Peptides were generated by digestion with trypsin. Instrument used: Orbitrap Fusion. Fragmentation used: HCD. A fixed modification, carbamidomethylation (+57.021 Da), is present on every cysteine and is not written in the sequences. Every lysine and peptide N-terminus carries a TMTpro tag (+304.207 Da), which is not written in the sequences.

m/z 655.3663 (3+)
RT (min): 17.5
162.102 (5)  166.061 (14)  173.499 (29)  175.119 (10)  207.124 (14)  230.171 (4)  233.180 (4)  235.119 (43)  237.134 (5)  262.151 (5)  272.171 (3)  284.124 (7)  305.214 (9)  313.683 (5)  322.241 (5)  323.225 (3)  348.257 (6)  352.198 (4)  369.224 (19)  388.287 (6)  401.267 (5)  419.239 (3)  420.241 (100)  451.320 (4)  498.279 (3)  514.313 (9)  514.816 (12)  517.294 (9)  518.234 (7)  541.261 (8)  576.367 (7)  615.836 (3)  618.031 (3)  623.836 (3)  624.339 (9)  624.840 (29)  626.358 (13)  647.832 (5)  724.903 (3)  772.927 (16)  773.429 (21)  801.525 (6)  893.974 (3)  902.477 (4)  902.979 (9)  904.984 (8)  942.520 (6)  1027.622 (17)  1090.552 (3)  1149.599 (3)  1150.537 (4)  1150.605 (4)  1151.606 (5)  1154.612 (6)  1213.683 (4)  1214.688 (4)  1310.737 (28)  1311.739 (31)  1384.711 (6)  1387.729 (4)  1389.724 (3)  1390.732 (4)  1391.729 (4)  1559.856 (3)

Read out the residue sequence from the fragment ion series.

Given a precursor m/z of 655.3663 and a charge of 3+, the neutral mass equals 1963.077 Da.

y fragments, read from the C-terminus, starting with one water and one proton (19.018):
y1 175.119: +156.101 = R
y2 272.171: +97.052 = P
y3 369.224: +97.053 = P
y4 801.525: +432.301 = K(+304.21)
y6 1027.622: +226.097 = a gap (could be E + P, in either order)
y(n) 1213.683: +186.061 = a gap (could be W, or A + D, or E + G, in either order)
y(n) 1310.737: +97.054 = P
From the last y ion up to MH+: 653.35 = a gap (could be W + Y, after taking off the terminal +304.21, in either order)

b fragments, read from the N-terminus, starting with one proton (1.007):
b1 420.241: +419.234 = D with the terminal +304.21
b2 517.294: +97.053 = P

Across the two ladders, b 517.294 to the complement of y 1310.737: 137.06 = H

Sequence with mass gaps: DPHP[186.061 Da][226.097 Da]KPPR.

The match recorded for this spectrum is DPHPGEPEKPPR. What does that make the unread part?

186.061: GE, 186.064 by calculation
226.097: PE, 226.095 by calculation
Its calculated mass is 1963.077 Da, and the precursor gives 1963.077.

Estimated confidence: very high
Fragment annotation: 175.119 -> y1 +R, 272.171 -> y2 +P, 369.224 -> y3 +P, 801.525 -> y4 +K, 401.267 -> y4++, 1027.622 -> y6 +PE, 514.313 -> y6++, 1213.683 -> y8 +GE, 1310.737 -> y9 +P, 772.927 -> y11++ +PH, 420.241 -> b1 +D, 517.294 -> b2 +P, 352.198 -> y3-NH3, 626.358 -> a3, 284.124 -> internal-PGE, 518.234 -> internal-PHPGE, 942.520 -> internal-PGEPEK, 305.214 -> cleaved tag, 514.816 -> y6++ 13C, 773.429 -> y11++ 13C, 1214.688 -> y8 13C, 1311.739 -> y9 13C